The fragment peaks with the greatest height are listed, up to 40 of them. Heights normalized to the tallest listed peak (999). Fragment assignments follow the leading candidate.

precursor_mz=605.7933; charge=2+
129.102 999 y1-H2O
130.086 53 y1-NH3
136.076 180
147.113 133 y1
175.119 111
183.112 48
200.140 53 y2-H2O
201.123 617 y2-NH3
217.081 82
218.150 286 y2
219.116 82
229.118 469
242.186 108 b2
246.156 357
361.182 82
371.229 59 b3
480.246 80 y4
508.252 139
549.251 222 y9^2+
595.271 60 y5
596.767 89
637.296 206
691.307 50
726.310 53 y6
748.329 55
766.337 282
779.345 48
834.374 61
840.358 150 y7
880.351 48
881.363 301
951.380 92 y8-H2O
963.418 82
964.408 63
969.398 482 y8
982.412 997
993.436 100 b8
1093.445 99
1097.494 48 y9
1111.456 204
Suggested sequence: LKENMDFDAK (0.99)
Molecular formula: C52H83N13O18S
Backbone bonds with an ion: 8 of 9
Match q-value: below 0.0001
Precursor neutral mass: 1209.572 Da
Residues whose order the peaks leave open: F7-D8

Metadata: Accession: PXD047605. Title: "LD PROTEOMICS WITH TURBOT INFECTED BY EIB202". Derived from Scophthalmus maximus. Sample details: material: liver lipid droplets; time: 48 hours post-injection; treatment: PBS injection (control). Digestion enzyme: trypsin. Mass spectrometer: Q Exactive HF. Fragmentation method: HCD.